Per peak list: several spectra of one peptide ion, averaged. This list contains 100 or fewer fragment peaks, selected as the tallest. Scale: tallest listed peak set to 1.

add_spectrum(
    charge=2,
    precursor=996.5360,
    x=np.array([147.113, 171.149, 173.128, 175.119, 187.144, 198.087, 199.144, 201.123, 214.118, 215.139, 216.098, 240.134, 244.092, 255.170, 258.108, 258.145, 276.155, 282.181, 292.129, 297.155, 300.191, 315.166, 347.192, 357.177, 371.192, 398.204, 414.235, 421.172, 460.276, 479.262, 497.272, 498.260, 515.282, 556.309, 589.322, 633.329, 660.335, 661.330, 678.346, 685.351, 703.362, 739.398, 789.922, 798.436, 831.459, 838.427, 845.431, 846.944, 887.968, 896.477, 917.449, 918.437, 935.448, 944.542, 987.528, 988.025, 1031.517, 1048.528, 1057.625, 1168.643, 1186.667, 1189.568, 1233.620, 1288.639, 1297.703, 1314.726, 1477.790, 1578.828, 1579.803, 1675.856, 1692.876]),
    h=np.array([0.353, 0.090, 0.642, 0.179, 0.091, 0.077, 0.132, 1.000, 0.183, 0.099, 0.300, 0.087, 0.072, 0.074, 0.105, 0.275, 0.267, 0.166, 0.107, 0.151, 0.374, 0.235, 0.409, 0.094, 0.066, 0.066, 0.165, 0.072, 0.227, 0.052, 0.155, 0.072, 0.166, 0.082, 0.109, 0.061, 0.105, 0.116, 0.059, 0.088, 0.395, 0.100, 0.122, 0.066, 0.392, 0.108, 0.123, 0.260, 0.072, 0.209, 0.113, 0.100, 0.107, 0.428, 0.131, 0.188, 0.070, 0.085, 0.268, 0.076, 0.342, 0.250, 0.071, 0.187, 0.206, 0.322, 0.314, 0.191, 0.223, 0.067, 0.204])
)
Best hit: SLVNTYQEILKNELAEK
Confidence: secure
Mods: none; Chemical formula: C88H146N22O30; Matched intensity: 81%; Backbone bonds with an ion: 15 of 16; Residues the ladder does not order: S1-L2
Identified fragments:
m/z 201.123: b2
m/z 173.128: a2
m/z 944.542: y8
m/z 347.192: y3
m/z 703.362: y6
m/z 831.459: y7
m/z 300.191: b3
m/z 147.113: y1
m/z 1186.667: y10
m/z 1314.726: y11
m/z 1477.790: y12
m/z 216.098: internal-NT
m/z 258.145: y2-H2O
m/z 1057.625: y9
m/z 276.155: y2
m/z 846.944: y14++
m/z 315.166: internal-VNT
m/z 460.276: y4
m/z 896.477: y15++
m/z 1297.703: y11-NH3
m/z 1692.876: y14
m/z 1578.828: y13
m/z 988.025: prec-NH3++
m/z 214.118: internal-VN
m/z 515.282: b5
m/z 282.181: b3-H2O
m/z 414.235: b4
m/z 497.272: b5-H2O
m/z 297.155: internal-VNT-H2O
m/z 987.528: prec-H2O++
m/z 789.922: y13++
m/z 589.322: y5
m/z 838.427: y14-NH3++
m/z 935.448: b8
m/z 292.129: internal-YQ
m/z 660.335: b6-H2O
m/z 258.108: internal-QE
m/z 739.398: y12++
m/z 357.177: internal-NEL
m/z 685.351: y6-H2O
m/z 1048.528: b9
m/z 198.087: internal-NT-H2O
m/z 887.968: y15-NH3++
m/z 244.092: internal-NE
m/z 421.172: internal-YQE
m/z 498.260: b5-NH3
m/z 1675.856: y14-NH3
m/z 371.192: internal-QEI
m/z 678.346: b6

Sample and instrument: The sample was taken from Escherichia coli. Which fragmentation method? HCD.